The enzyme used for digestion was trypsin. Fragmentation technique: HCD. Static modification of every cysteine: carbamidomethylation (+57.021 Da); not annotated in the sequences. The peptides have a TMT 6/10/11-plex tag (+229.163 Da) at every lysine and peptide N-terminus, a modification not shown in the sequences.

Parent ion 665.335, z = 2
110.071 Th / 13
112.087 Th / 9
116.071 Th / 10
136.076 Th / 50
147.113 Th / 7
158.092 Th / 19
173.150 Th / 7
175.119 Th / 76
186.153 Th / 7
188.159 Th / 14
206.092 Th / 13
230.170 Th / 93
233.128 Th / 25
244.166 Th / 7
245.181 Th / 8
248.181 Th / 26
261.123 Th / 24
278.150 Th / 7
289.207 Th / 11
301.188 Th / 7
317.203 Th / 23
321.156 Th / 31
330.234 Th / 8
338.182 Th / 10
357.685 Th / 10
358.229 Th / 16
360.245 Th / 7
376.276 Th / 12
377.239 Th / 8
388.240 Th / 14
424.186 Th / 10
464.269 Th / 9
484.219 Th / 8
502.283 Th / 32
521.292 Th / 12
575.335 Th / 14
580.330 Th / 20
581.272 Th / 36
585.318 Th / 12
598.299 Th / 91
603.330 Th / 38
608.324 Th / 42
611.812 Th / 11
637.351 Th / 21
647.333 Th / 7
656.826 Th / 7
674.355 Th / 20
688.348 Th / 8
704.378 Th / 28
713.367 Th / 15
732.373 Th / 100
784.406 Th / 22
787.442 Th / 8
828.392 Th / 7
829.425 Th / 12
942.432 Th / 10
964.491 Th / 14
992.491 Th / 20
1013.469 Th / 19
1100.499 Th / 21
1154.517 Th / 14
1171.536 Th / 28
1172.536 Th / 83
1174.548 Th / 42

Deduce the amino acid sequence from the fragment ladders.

With a charge of 2+, the precursor at m/z 665.335 amounts to 1328.655 Da as a neutral molecule.

y ladder from the C-terminus, baseline water + proton = 19.018:
y1 175.119: +156.101 = R
y2 338.182: +163.063 = Y
y4 598.299: +260.117 = possibly L/I + M(+15.99), or P + Y
y6 828.392: +230.093 = possibly E + T, or M + V
y7 942.432: +114.040 = N
y8 1013.469: +71.037 = A
Subtract the last y ion from the whole peptide (MH+): 316.19 = S with the terminal +229.16

The b series goes from the N-terminus, and its starting value is a proton (1.007):
b1 317.203: +316.196 = S with the terminal +229.16
b2 388.240: +71.037 = A
b3 502.283: +114.043 = N
b4 603.330: +101.047 = T
b5 732.373: +129.043 = E
b6 829.425: +97.052 = P
b7 992.491: +163.066 = Y
Whole peptide (MH+, less water) minus the last b ion: 319.16 = possibly R + Y

SANTEPYYR, calculated mass 1328.656 Da, is the peptide that was matched.

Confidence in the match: almost certain
Fragment ions: 732.373 = b5, 230.170 = whole tag, 598.299 = y4, 175.119 = y1, 136.076 = Y immonium, 603.330 = b4, 581.272 = y4-NH3, 502.283 = b3, 321.156 = y2-NH3, 704.378 = a5, 233.128 = int. PY-CO, 261.123 = int. PY, 317.203 = b1, 992.491 = b7, 158.092 = y1-NH3, 1013.469 = y8, 964.491 = a7, 575.335 = a4, 388.240 = b2, 829.425 = b6, 585.318 = b4-H2O, 289.207 = a1, 424.186 = int. PYY, 942.432 = y7, 338.182 = y2, 112.087 = R-NH3 immonium, 484.219 = y3-NH3, 360.245 = a2, 828.392 = y6, 656.826 = prec-NH3 2+